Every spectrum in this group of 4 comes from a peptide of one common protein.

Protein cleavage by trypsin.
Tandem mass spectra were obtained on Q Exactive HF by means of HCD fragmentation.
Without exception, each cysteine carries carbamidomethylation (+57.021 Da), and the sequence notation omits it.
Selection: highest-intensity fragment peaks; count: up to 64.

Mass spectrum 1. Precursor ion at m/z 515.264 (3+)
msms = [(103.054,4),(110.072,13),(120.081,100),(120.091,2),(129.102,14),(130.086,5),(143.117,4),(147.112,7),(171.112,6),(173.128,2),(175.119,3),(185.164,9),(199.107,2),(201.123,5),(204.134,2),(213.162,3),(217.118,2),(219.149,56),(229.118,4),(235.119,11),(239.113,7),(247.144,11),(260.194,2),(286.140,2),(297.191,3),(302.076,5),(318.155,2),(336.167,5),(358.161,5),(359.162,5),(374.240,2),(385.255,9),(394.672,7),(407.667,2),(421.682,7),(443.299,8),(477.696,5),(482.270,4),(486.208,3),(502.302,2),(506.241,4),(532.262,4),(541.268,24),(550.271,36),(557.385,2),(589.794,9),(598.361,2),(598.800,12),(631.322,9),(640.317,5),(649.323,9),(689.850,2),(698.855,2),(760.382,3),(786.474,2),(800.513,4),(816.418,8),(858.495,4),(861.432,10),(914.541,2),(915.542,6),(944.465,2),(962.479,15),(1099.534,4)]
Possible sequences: {"FVTPHTTEEQNLK": "99%"}
Peak assignments: y1 147.112; y2 260.194; y3 374.240; y4 502.302; y6 760.382; y7 861.432; y8 962.479; y9 1099.534; y9(2+) 550.271; y10(2+) 598.800; y11(2+) 649.323; y12(2+) 698.855; b2 247.144; y1-18 129.102; y1-17 130.086; y8-18 944.465; y9-18(2+) 541.268; y10-18(2+) 589.794; y11-18(2+) 640.317; y12-18(2+) 689.850; a2 219.149; internal TP-28 171.112; internal VT-28 173.128; internal TP 199.107; internal VT 201.123; internal PH 235.119; internal HT 239.113; internal TPH-18 318.155; internal TPH 336.167; immonium H 110.072; immonium F 120.081

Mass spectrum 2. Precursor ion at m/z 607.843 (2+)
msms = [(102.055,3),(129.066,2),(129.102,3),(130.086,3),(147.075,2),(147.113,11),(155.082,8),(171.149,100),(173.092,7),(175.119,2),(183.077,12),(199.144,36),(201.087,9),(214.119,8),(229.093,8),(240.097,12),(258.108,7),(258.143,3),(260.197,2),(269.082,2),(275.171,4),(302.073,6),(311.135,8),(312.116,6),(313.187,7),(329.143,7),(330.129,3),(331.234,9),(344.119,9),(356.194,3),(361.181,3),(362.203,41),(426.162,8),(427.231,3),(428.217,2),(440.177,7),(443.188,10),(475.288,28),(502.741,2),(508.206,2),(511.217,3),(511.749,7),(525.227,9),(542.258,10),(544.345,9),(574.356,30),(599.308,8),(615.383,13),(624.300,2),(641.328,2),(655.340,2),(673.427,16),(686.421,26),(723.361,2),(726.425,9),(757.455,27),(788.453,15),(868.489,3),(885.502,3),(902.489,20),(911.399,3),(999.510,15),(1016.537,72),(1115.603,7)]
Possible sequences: {"VVNNDVVLSQK": "90%"}
Peak assignments: y1 147.113; y2 275.171; y3 362.203; y4 475.288; y5 574.356; y6 673.427; y7 788.453; y8 902.489; y9 1016.537; y10 1115.603; b2 199.144; b3 313.187; b4 427.231; b5 542.258; b6 641.328; y1-18 129.102; y1-17 130.086; y2-17 258.143; y9-17 999.510; b5-17 525.227; b6-17 624.300; b7-17 723.361; a2 171.149; internal VN 214.119; internal NN 229.093; internal NDV 329.143; internal NND 344.119; internal NDVV 428.217; internal VNND 443.188

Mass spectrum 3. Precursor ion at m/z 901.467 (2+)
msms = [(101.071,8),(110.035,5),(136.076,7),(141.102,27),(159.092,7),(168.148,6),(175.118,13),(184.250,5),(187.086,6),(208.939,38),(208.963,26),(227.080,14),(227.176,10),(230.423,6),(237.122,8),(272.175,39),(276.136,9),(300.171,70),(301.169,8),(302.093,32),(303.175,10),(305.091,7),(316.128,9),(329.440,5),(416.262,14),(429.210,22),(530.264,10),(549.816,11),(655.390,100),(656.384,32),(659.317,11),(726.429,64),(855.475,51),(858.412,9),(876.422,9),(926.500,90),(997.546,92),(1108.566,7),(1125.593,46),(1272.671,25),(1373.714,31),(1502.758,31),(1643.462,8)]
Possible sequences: {"IWETFQAAEAPAALQR": "99%"}
Peak assignments: y1 175.118; y2 303.175; y3 416.262; y6 655.390; y7 726.429; y8 855.475; y9 926.500; y10 997.546; y11 1125.593; y12 1272.671; y13 1373.714; y14 1502.758; b2 300.171; b3 429.210; b4 530.264; b7 876.422; y11-17 1108.566; b5-18 659.317; b7-18 858.412; a2 272.175; internal FQ 276.136; internal WE 316.128; immonium Q 101.071; immonium W 159.092

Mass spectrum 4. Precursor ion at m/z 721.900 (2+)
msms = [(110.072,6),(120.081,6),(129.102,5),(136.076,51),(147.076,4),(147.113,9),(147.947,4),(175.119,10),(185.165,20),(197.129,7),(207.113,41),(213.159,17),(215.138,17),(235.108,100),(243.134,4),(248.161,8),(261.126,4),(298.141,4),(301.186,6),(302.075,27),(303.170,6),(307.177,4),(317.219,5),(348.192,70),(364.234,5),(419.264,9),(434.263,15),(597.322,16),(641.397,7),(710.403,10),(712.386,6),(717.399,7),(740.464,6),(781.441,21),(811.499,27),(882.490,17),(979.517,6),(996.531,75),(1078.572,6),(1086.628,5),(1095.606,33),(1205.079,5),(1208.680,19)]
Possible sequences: {"YALVNTALYSVTK": "99%"}
Peak assignments: y1 147.113; y2 248.161; y4 434.263; y5 597.322; y6 710.403; y7 781.441; y8 882.490; y9 996.531; y10 1095.606; y11 1208.680; b2 235.108; b3 348.192; y1-18 129.102; y9-17 979.517; b10-18 1078.572; a2 207.113; internal LV-28 185.165; internal LV 213.159; immonium Y 136.076

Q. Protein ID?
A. Aminopeptidase (BSQ49_00620, A0A3S6QR89, Liquorilactobacillus hordei).

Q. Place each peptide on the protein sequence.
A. IWETFQAAEAPAALQR (332-347), VVNNDVVLSQK (448-458), YALVNTALYSVTK (575-587), FVTPHTTEEQNLK (592-604).

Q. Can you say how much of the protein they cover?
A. The coverage comes to 53 of 843 residues, or 6%.